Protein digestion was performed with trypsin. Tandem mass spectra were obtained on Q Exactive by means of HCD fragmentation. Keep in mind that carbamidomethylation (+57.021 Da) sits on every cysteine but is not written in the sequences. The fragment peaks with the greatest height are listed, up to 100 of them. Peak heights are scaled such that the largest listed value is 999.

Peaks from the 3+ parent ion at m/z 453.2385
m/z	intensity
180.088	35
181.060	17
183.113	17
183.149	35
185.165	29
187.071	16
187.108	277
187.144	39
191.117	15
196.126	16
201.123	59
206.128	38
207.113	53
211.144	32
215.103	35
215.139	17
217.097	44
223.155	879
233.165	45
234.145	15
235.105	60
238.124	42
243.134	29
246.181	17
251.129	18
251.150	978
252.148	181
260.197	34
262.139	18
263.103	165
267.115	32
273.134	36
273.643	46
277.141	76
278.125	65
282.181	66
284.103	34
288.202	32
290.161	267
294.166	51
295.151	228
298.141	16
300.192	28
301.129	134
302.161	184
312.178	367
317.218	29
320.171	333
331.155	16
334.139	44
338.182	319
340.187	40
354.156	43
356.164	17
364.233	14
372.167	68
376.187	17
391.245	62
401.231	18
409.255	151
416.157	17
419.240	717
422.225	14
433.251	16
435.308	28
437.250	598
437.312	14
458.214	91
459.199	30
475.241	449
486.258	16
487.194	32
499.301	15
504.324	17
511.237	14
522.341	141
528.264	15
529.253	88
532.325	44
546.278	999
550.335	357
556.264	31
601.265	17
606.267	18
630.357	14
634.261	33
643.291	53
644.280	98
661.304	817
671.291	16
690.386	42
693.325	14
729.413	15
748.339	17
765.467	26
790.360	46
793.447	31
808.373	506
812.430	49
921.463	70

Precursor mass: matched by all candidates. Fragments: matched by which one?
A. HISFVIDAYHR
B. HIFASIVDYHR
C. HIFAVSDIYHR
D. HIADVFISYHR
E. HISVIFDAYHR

The answer is HISVIFDAYHR, option E. Tally of matched b and y ions: 10 for A, 4 for B, 4 for C, 5 for D and 14 for E.

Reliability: secure, 99%
Assigned peaks: {"183.11": "internal IS-H2O", "187.07": "internal DA", "187.11": "internal SV", "201.12": "internal IS", "223.16": "a2", "238.12": "y3^2+", "251.15": "b2", "263.10": "internal FD", "273.13": "internal YH-CO", "273.64": "y4^2+", "282.18": "internal ISV-H2O", "294.17": "y2-H2O", "295.15": "y2-NH3", "300.19": "internal ISV", "301.13": "internal YH", "312.18": "y2", "320.17": "b3-H2O", "331.16": "y5^2+", "334.14": "internal FDA", "338.18": "b3", "372.17": "internal AYH", "376.19": "internal IFD", "409.26": "a4", "419.24": "b4-H2O", "437.25": "b4", "458.21": "y3-NH3", "475.24": "y3", "487.19": "internal DAYH", "522.34": "a5", "528.26": "y4-H2O", "529.25": "y4-NH3", "532.33": "b5-H2O", "546.28": "y4", "550.34": "b5", "643.29": "y5-H2O", "644.28": "y5-NH3", "661.30": "y5", "790.36": "y6-H2O", "808.37": "y6", "812.43": "b7", "921.46": "y7"}